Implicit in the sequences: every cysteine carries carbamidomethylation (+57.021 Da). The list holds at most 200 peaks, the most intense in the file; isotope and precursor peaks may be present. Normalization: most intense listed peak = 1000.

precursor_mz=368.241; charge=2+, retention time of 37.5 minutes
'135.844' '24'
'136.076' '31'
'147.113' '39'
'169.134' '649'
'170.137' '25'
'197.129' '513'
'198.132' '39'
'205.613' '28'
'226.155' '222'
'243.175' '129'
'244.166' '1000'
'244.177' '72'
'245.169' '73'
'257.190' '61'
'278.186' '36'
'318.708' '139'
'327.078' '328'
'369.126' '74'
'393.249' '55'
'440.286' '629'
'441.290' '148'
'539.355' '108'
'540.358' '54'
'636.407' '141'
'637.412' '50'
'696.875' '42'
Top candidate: VPVPVPK
Estimated confidence: very strong, 99%
Modifications: none
Formula: C36H62N8O8
Calculated monoisotopic mass: 734.4691 Da
Explained intensity: 83%
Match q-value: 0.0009
Taxon: Mus musculus
Residues whose order the peaks leave open: none
Ion assignments:
147.113: y1+
244.166: y2+
440.286: y4+
539.355: y5+
636.407: y6+
318.708: y6++
197.129: b2+
393.249: b4+
226.155: y2-H2O+
278.186: b3-H2O+
169.134: a2+
170.137: a2+ isotope
198.132: b2+ isotope
245.169: y2+ isotope
441.290: y4+ isotope
540.358: y5+ isotope
637.412: y6+ isotope

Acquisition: The sample under study is from Mus musculus. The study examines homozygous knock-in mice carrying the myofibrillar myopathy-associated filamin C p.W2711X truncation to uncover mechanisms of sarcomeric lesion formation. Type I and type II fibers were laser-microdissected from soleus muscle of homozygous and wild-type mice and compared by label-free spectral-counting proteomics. Recorded for this sample: material: soleus muscle fiber sarcoplasm, laser-microdissected; extract: tryptic digest. The digestion used trypsin. Measured on Q Exactive.